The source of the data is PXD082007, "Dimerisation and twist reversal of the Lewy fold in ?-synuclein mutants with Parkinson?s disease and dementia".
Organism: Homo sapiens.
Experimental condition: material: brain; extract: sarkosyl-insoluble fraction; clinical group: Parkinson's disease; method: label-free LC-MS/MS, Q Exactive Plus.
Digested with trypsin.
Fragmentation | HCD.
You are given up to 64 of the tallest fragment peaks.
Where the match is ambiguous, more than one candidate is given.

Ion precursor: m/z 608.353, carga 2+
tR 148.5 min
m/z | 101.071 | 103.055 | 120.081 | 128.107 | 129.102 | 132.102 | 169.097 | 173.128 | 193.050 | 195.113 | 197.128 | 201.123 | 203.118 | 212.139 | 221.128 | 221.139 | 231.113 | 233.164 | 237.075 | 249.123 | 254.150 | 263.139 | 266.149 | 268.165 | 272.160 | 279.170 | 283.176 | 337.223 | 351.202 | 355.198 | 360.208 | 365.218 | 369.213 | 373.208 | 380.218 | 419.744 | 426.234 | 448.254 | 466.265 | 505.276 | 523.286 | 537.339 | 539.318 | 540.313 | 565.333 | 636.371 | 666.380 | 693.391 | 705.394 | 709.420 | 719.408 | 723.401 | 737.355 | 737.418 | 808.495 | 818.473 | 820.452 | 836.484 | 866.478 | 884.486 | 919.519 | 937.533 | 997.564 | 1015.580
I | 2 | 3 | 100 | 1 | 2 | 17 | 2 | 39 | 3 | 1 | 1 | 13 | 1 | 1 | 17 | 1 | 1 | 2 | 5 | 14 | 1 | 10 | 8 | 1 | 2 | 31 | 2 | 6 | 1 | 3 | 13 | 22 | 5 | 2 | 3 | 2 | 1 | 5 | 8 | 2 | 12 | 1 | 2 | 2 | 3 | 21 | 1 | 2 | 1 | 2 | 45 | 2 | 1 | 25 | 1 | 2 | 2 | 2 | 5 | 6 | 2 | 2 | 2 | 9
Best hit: TVPPAVTGITFL
P(correct): 0.98
Mods: none
Explained intensity: 66%
Taxon: Homo sapiens
Precursor neutral mass: 1214.691 Da
Peak identities: imm(F) = 120.081, y1 = 132.102, internal-PA = 169.097, a2 = 173.128, internal-PP = 195.113, internal-VP = 197.128, b2 = 201.123, internal-TF-28 = 221.128, internal-TF-18 = 231.113, internal-TF = 249.123, internal-AVT-18 = 254.150, internal-PPA = 266.149, internal-PAV = 268.165, internal-AVT = 272.160, y2 = 279.170, internal-VPPA = 365.218, internal-PAVT = 369.213, internal-TGIT = 373.208, y3 = 380.218, internal-PAVTG = 426.234, b5-18 = 448.254, b5 = 466.265, internal-PPAVTG = 523.286, a6 = 537.339, internal-PAVTGI = 539.318, b6 = 565.333, b7 = 666.380, b8-18 = 705.394, b8 = 723.401, a9 = 808.495, b9-18 = 818.473, b9 = 836.484, b10-18 = 919.519, b10 = 937.533, y10-18 = 997.564, y10 = 1015.580